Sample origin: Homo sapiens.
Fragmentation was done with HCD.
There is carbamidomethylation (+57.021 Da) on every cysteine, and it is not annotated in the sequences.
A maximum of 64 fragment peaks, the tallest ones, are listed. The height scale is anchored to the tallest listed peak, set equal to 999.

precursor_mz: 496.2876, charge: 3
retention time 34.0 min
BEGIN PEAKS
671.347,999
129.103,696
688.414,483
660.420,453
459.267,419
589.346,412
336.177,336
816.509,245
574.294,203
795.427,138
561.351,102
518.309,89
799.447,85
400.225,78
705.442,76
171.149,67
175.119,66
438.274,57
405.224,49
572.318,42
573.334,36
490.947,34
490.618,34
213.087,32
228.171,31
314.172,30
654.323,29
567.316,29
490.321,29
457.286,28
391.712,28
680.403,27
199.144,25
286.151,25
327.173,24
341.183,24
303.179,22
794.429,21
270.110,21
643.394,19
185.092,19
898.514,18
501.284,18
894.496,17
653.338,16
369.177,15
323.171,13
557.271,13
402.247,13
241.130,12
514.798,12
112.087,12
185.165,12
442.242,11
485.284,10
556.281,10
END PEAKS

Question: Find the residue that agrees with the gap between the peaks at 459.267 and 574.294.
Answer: The distance between the peaks is 115.027, which fits the residue mass of aspartate (D), 115.027.

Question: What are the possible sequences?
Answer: RTFLAVKPDGVQR
Confidence: near certain

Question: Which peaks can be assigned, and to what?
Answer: y1 +R (175.119), y2 +Q (303.179), y3 +V (402.247), y4 +G (459.267), y5 +D (574.294), y6 +P (671.347), y6++ (336.177), y7 +K (799.447), y7++ (400.225), y8 +V (898.514), b3 +RTF (405.224), b4 +L (518.309), b5 +A (589.346), b6 +V (688.414), b7 +K (816.509), b8++ +P (457.286), b9++ +D (514.798), y2-NH3 (286.151), y4-NH3 (442.242), y5-H2O (556.281), y5-NH3 (557.271), y6-H2O (653.338), y6-NH3 (654.323), y6-H2O++ (327.173), y7-NH3++ (391.712), b2-NH3 (241.130), b4-NH3 (501.284), b5-NH3 (572.318), a5 (561.351), a6 (660.420), prec-NH3+++ (490.618), int(PD-CO) (185.092), int(PD) (213.087), int(VK) (228.171), int(PDG) (270.110), int(KPD) (341.183), int(PDGV) (369.177), imm. R-NH3 (112.087)

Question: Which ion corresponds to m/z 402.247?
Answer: The peak at m/z 402.247 is the ion y3, which here means the last 3 residues (VQR), charge 1+.

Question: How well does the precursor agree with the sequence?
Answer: The calculated value is m/z 496.2878, and the resulting error is -0.4 ppm.